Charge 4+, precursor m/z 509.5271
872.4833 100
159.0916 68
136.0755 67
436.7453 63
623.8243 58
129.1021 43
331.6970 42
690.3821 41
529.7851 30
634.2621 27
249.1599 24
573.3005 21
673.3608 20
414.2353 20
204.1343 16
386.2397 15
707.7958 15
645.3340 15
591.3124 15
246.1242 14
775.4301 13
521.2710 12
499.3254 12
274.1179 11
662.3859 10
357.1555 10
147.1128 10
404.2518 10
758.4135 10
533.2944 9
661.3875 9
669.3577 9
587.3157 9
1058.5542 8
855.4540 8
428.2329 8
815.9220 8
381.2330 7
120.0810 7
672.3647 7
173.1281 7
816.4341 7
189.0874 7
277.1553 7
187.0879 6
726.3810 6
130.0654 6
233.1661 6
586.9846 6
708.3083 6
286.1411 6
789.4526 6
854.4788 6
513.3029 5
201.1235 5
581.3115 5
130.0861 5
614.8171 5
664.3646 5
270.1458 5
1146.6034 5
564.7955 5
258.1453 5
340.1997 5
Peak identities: y1 +K = 147.1128, y2 +G = 204.1343, y4 +SL = 404.2518, y5 +E = 533.2944, y6 +K = 661.3875, y7 +N = 775.4301, y8 +P = 872.4833, y8^2+ = 436.7453, y9 +W = 1058.5542, y9^2+ = 529.7851, y10^2+ +S = 573.3005, y11^2+ +T = 623.8243, y12^2+ +V = 673.3608, y15^2+ +EGV = 815.9220, y16^3+ +K = 586.9846, b2 +YL = 277.1553, b5 +KEG = 591.3124, b6 +V = 690.3821, b7 +V = 789.4526, y1-H2O = 129.1021, y1-NH3 = 130.0861, y4-H2O = 386.2397, y5-H2O^2+ = 258.1453, y8-H2O = 854.4788, y8-NH3 = 855.4540, y8-NH3^2+ = 428.2329, y9-NH3^2+ = 521.2710, y11-H2O^2+ = 614.8171, b6-H2O = 672.3647, a2 = 249.1599, a6 = 662.3859, int(VT-CO) = 173.1281, int(TS) = 189.0874, int(VT) = 201.1235, int(SW-CO) = 246.1242, int(SW) = 274.1179, int(EGV) = 286.1411, int(PNK) = 340.1997, int(KEGV) = 414.2353, int(PNKESL) = 669.3577, imm. Y = 136.0755, imm. W = 159.0916, y16^3+ M+1 = 587.3157
Sequence: YLKEGVVTSWPNKESLGK
Reliability: 0.99
Also possible: none
Modifications: none; Chemical formula: C93H147N23O28; Matched intensity: 80%; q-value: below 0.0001; Source protein: Chaperone protein HtpG (htpG, B2UP42); Location: 368-385; Neutral mass: 2034.079 Da

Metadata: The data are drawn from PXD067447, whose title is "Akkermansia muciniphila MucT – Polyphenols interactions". Source organism: Akkermansia muciniphila ATCC BAA-835. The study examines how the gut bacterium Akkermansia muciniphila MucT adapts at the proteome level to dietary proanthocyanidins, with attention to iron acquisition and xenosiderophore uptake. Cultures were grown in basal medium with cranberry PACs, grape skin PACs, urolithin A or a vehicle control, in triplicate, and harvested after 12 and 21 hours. Cleavage enzyme: trypsin. Spectra from Orbitrap Exploris 480, fragmentation method HCD.